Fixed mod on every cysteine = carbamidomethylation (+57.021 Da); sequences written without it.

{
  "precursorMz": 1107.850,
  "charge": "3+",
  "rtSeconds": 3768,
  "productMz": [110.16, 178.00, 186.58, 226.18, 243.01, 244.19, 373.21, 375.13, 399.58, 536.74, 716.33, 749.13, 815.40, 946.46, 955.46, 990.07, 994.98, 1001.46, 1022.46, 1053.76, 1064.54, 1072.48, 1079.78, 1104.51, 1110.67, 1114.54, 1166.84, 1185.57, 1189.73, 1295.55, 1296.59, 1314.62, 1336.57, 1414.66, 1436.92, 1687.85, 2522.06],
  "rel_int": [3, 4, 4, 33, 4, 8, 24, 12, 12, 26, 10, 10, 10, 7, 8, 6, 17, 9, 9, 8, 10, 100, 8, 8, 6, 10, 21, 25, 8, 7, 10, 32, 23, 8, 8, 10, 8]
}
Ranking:
1. NEMLDIVDAIYQMVGN(deam)TVELPEEENTPEK: low, 55%
2. NEMLDIVDAIYQ(deam)MVGNTVELPEEENTPEK: very low, 35%
These differ only in where the modification sits.
Protein match: Neuronal calcium sensor 1 (NCS1, P62166) | Residues: 119-147 | Measured neutral mass: 3320.528 Da
Ions assigned for the first candidate: {"y_3+": 373.21, "y_9+": 1072.48, "y_9++": 536.74, "y_10+": 1185.57, "y_11+": 1314.62, "y_19++": 1104.51, "b_3+": 375.13, "b_6+": 716.33, "b_7+": 815.40, "b_9+": 1001.46, "b_10+": 1114.54, "y_11-H2O+": 1296.59}

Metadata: The sample was obtained from Homo sapiens. Protease: trypsin. For these spectra the fragmentation method was HCD.